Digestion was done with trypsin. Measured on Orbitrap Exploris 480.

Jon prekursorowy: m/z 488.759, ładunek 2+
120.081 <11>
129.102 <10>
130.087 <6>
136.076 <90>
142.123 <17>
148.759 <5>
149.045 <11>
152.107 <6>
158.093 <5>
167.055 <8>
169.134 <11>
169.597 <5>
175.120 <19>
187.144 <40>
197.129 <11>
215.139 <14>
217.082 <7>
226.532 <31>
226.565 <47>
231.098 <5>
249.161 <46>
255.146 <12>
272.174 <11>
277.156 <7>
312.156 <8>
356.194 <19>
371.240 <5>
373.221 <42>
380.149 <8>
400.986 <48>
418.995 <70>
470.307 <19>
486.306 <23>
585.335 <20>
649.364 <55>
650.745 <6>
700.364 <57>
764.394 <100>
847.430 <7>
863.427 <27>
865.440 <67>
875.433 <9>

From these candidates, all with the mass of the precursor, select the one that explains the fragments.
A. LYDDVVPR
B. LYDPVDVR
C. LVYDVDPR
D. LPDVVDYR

It's A: LYDDVVPR. Matches (b and y ions) = 8 for A, 5 for B, 3 for C and 2 for D.

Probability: 99%
Fragment matches: {"y1+": 175.12, "y2+": 272.17, "y3+": 371.24, "y4+": 470.31, "y5+": 585.34, "y6+": 700.36, "y7+": 863.43, "b2+": 277.16, "y1-NH3+": 158.09, "y2-NH3+": 255.15, "a2+": 249.16, "Imm-Y": 136.08}